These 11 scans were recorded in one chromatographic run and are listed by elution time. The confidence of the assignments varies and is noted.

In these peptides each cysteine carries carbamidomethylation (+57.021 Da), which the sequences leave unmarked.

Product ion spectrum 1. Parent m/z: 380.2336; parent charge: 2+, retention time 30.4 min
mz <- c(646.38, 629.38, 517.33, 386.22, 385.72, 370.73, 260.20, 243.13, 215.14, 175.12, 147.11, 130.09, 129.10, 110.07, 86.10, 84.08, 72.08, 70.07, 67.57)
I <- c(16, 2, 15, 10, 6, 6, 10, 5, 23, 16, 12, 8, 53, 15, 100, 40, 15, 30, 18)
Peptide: IESLGLK [toss-up]; alternatively LESLGIK [toss-up]
I/L variants: identical fragment masses.
Peak assignments (first sequence): y1 147.11; y2 260.20; y5 517.33; y6 646.38; b2 243.13; y1-H2O 129.10; y1-NH3 130.09; a2 215.14; K-NH3 immonium 84.08; L/I immonium 86.10

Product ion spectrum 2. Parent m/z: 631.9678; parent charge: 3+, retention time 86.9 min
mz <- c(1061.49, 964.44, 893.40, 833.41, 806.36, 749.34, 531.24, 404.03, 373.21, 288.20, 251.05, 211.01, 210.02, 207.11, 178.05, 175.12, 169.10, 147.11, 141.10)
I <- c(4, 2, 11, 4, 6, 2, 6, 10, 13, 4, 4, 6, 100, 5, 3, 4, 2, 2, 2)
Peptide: SFKPNTGTPASGGGFDPEK [very likely]
Theoretical neutral mass: 1892.8905 Da
Precursor mass error: -4.7 ppm
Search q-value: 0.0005
Peak assignments: y1 147.11; y3 373.21; y7 749.34; y8 806.36; y9 893.40; y11 1061.49; y11++ 531.24; b8 833.41; a2 207.11

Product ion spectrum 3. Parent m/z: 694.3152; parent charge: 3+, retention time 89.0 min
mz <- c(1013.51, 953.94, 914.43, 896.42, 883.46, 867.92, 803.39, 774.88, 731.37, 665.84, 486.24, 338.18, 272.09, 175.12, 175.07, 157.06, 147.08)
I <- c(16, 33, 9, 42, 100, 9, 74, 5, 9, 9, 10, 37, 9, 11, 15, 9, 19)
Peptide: SSDGEGSMAFVVTHRNDGSK [very likely]
Theoretical neutral mass: 2079.9280 Da
Precursor mass error: -2.0 ppm
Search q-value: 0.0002
Peak assignments: y8 914.43; y9 1013.51; y12++ 665.84; y13++ 731.37; y14++ 774.88; y15++ 803.39; y16++ 867.92; y17++ 896.42; y18++ 953.94; b2 175.07; b2-H2O 157.06; b3-H2O 272.09; a2 147.08; internal VTH 338.18

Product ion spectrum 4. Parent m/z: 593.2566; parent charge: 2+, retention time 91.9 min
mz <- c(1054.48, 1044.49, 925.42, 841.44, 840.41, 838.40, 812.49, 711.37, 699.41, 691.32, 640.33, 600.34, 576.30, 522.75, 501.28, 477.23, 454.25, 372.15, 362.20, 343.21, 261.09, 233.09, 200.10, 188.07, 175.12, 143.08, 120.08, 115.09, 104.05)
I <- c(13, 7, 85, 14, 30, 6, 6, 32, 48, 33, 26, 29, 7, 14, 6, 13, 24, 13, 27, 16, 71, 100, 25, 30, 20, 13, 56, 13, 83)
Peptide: MESFDVDTGGK [near certain]
Theoretical neutral mass: 1184.5020 Da
Precursor mass error: -2.8 ppm
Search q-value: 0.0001
Peak assignments: y4 362.20; y5 477.23; y6 576.30; y7 691.32; y8 838.40; y9 925.42; y10 1054.48; b2 261.09; a2 233.09; M immonium 104.05; F immonium 120.08

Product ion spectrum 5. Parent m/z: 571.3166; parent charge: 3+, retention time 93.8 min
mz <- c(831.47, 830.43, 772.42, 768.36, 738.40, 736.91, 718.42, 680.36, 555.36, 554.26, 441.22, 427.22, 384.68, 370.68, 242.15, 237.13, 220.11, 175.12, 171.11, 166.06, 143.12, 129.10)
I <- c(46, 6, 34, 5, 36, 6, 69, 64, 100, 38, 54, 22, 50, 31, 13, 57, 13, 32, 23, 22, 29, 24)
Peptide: VHHQEHLIYPLAVR [very likely]
Theoretical neutral mass: 1710.9318 Da
Precursor mass error: -2.2 ppm
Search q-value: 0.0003
Peak assignments: y1 175.12; y5 555.36; y6 718.42; y12++ 738.40; b2 237.13; b6 768.36; b6++ 384.68; b7++ 441.22; internal AV-CO 143.12; internal AV 171.11

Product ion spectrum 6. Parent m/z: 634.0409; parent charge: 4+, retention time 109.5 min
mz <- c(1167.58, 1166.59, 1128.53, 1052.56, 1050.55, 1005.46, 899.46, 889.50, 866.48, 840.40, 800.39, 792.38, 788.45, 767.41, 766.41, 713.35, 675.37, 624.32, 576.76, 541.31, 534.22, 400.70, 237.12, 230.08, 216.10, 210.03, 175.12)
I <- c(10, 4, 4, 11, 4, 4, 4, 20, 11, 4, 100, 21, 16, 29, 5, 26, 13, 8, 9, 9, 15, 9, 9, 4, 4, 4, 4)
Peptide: INDQGRYYMTYDNVSGDHSGLK [toss-up]
Peak assignments: y5 541.31; y7 713.35; y8 800.39; y8++ 400.70; y9 899.46; y11 1128.53; internal ND 230.08

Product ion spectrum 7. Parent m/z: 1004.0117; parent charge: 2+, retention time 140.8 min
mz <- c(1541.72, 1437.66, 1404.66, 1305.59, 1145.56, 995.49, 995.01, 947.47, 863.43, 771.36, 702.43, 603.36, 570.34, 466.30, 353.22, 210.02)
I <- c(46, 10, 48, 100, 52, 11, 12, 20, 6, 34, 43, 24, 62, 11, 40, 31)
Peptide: IPAAIHVCPEAYDGGPLAR [very likely]
Theoretical neutral mass: 2006.0044 Da
Precursor mass error: +2.2 ppm
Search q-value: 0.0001
Peak assignments: y6 570.34; y11 1145.56; y12 1305.59; y13 1404.66; y14 1541.72; y14++ 771.36; y16++ 863.43; y18++ 947.47; b4 353.22; b5 466.30; b6 603.36; b7 702.43; precursor-H2O++ 995.01; precursor-NH3++ 995.49

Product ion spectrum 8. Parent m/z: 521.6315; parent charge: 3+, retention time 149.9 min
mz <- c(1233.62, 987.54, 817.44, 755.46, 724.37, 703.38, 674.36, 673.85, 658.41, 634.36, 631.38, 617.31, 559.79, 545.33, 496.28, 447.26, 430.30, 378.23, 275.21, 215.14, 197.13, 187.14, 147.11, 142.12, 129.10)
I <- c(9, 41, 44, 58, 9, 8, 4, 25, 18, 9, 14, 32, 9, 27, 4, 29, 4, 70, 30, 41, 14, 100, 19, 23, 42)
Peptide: KLYASASSPLDGLIK [near certain]
Theoretical neutral mass: 1561.8716 Da
Precursor mass error: +0.7 ppm
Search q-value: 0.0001
Peak assignments: y1 147.11; y3++ 187.14; y4 430.30; y5 545.33; y6 658.41; y7 755.46; y7++ 378.23; b6 634.36; y1-H2O 129.10; b7-H2O 703.38; internal PLDGL 496.28

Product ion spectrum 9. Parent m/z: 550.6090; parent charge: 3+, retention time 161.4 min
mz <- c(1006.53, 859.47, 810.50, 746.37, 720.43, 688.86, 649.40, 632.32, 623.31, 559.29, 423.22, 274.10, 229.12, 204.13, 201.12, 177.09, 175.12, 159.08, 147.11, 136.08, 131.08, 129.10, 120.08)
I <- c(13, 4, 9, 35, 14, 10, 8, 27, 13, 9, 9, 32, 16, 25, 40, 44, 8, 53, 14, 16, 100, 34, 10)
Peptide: SADLEQFEQRLEGK [near certain]
Theoretical neutral mass: 1648.8057 Da
Precursor mass error: -0.3 ppm
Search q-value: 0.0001
Peak assignments: y1 147.11; y2 204.13; y8 1006.53; y10++ 632.32; y11++ 688.86; y12++ 746.37; b2 159.08; b3 274.10; y1-H2O 129.10; y9-NH3++ 559.29; y10-H2O++ 623.31; a2 131.08; internal DL-CO 201.12; internal DL 229.12; F immonium 120.08

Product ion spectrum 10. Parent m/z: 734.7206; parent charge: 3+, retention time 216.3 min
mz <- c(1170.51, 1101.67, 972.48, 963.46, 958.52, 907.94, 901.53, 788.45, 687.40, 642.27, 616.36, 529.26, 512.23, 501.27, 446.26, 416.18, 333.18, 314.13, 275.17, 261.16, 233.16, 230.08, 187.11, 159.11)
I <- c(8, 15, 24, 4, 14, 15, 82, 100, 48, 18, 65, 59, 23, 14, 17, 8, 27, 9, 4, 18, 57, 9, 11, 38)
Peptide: SVDNLPTDSTASILTAGLLGEK [very likely]
Theoretical neutral mass: 2201.1427 Da
Precursor mass error: -1.2 ppm
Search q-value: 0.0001
Peak assignments: y3 333.18; y4 446.26; y6 616.36; y7 687.40; y8 788.45; y9 901.53; b2 187.11; b4 416.18; b5 529.26; b5-NH3 512.23; b12-H2O 1170.51; a2 159.11; a5 501.27; internal DN 230.08; internal PTD 314.13

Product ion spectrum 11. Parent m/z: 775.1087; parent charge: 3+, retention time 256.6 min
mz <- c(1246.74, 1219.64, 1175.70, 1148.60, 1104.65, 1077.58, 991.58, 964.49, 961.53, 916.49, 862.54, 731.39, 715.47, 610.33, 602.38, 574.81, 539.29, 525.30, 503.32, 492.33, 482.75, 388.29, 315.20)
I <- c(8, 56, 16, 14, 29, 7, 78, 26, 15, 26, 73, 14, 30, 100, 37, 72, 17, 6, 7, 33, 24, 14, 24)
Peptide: KLLHPMDEIAAIEFLVDKLK [near certain]
Theoretical neutral mass: 2322.3021 Da
Precursor mass error: +0.9 ppm
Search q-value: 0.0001
Peak assignments: y3 388.29; y4 503.32; y5 602.38; y6 715.47; y7 862.54; y8 991.58; y9 1104.65; y10 1175.70; y11 1246.74; y16++ 916.49; b4 492.33; b8 964.49; b8++ 482.75; b9 1077.58; b9++ 539.29; b10 1148.60; b10++ 574.81; b11 1219.64; b11++ 610.33; b13++ 731.39

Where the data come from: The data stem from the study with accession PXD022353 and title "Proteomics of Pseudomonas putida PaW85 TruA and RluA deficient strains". Biological source: Pseudomonas putida KT2440. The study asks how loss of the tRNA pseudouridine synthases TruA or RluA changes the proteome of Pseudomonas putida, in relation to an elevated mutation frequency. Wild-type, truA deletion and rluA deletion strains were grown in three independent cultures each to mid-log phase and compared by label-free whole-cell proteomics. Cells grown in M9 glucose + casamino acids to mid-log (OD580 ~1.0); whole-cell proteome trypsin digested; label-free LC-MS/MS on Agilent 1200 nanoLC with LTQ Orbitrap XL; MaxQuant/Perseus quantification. Recorded for this sample: strain: PaW85 (KT2440 isogenic); material: whole cells; genotype: truA deletion; medium: M9 glucose + casamino acids; time: mid-log phase. For digestion, trypsin was used. The instrument used was LTQ Orbitrap XL.